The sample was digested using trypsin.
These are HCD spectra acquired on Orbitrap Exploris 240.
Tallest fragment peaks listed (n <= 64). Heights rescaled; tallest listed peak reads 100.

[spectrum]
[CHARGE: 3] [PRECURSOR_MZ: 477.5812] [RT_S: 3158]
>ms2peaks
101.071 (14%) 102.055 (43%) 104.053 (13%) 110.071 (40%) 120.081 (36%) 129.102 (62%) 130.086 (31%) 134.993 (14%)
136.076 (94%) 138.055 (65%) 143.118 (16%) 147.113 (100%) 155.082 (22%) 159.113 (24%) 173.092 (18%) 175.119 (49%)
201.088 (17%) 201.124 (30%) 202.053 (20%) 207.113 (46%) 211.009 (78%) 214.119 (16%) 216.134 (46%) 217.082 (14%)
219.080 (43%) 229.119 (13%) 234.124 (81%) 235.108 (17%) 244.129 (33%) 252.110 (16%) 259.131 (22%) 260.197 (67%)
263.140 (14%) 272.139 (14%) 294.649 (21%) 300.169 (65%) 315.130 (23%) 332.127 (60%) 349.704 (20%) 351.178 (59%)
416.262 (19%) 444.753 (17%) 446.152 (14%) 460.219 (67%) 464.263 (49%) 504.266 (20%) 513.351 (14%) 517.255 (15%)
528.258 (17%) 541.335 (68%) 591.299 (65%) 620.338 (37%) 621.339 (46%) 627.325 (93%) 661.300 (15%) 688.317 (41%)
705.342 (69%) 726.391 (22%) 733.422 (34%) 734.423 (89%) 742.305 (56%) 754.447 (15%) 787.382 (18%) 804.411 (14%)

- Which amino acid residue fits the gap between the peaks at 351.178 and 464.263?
  A residue mass of 113.084, that of leucine or isoleucine (L/I), matches the observed gap of 113.085.

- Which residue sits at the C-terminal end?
  K (lysine).

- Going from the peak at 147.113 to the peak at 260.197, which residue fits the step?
  That is a gap of 113.084, so it matches leucine or isoleucine (L/I) (residue mass 113.084).

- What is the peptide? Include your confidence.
  - VNHIYVNSEDIK, probability 99%

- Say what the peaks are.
  102.055 immonium E, 110.071 immonium H, 129.102 y1-H2O, 130.086 y1-NH3, 136.076 immonium Y, 147.113 y1, 214.119 b2, 260.197 y2, 351.178 b3, 446.152 internal NSED, 464.263 b4, 504.266 y4, 528.258 internal NHIY, 591.299 y5, 627.325 b5, 688.317 y6-NH3, 705.342 y6, 726.391 b6, 787.382 y7-NH3, 804.411 y7

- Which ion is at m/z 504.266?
  What appears at m/z 504.266 is y4, namely the last 4 residues (EDIK), charge 1+.

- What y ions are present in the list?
  y1, y2, y4, y5, y6 and y7.

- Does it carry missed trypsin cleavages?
  None present.